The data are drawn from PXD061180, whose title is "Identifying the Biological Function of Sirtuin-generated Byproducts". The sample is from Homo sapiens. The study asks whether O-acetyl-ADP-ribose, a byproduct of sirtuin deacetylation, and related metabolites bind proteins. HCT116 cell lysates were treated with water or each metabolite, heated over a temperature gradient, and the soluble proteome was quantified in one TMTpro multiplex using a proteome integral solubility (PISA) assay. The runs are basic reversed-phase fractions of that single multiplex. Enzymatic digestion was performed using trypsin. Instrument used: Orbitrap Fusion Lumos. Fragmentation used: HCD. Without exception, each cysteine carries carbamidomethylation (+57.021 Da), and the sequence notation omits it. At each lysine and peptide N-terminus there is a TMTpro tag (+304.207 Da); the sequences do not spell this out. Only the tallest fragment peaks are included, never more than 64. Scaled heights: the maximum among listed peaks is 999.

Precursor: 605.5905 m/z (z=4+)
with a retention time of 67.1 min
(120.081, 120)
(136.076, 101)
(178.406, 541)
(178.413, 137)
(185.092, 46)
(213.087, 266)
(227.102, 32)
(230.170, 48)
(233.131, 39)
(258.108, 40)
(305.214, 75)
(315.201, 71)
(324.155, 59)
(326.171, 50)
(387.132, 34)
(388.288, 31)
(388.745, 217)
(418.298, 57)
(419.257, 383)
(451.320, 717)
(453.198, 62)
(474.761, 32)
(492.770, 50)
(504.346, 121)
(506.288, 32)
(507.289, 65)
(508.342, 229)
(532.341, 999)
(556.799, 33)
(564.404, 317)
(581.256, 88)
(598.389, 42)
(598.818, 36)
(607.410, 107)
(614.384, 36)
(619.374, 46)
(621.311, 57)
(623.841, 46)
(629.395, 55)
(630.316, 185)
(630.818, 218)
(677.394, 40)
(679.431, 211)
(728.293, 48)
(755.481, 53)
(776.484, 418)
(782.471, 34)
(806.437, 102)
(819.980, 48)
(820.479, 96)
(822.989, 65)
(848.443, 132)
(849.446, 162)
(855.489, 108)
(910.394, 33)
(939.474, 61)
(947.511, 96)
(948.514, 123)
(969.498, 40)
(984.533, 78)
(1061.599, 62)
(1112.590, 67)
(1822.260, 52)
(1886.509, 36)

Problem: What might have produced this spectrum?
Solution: NLPPEEQM[Oxidation]ISALPDIK (prob. 99%)

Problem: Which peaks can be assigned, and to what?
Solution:
  185.092 internal PD-CO
  213.087 internal PD
  227.102 internal PE
  258.108 internal EQ
  305.214 cleaved tag
  324.155 internal PPE
  326.171 internal LPD
  388.745 y4++
  419.257 b1
  451.320 y1
  453.198 internal PPEE
  504.346 a2
  532.341 b2
  564.404 y2
  581.256 internal PPEEQ
  629.395 b3
  679.431 y3
  728.293 internal PPEEQM[Oxidation]
  776.484 y4
  855.489 b5
  984.533 b6
  1112.590 b7

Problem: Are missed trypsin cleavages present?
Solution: No missed cleavages.